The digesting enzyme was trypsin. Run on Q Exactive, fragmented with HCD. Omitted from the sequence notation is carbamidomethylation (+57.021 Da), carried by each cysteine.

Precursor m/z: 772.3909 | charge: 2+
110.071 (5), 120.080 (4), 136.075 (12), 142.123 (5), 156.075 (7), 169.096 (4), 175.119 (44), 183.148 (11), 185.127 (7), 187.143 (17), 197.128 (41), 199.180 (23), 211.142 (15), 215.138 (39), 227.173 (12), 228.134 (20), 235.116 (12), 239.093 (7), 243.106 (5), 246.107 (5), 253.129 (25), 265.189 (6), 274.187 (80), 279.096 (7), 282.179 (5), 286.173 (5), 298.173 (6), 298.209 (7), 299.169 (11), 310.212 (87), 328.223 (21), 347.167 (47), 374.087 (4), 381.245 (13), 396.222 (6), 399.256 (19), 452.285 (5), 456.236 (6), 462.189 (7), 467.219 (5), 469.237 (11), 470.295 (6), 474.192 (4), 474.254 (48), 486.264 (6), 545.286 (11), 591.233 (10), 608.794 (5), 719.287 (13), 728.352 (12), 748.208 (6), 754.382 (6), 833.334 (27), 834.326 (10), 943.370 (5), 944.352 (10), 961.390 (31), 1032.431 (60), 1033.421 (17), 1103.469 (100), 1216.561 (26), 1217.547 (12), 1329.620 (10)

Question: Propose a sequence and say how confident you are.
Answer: ITLIAAQNQEDGDR
ID confidence: confident, 99%

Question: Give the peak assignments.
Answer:
y1 175.12
IA internal 185.13
a2 187.14
b2-H2O 197.13
LI-CO internal 199.18
b2 215.14
LI internal 227.17
QN internal 243.11
LIA internal 298.21
b3-H2O 310.21
b3 328.22
y3 347.17
TLIA internal 399.26
y4 462.19
y5 591.23
y6 719.29
y7 833.33
y8-H2O 943.37
y8-NH3 944.35
y8 961.39
y9 1032.43
y10 1103.47
y11 1216.56
y12 1329.62

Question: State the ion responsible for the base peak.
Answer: m/z 1103.469 is labelled y10, which refers to the last 10 residues (AAQNQEDGDR), charge 1+.

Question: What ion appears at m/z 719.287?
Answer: The ion at m/z 719.287 is y6, corresponding to the last 6 residues (QEDGDR), charge 1+.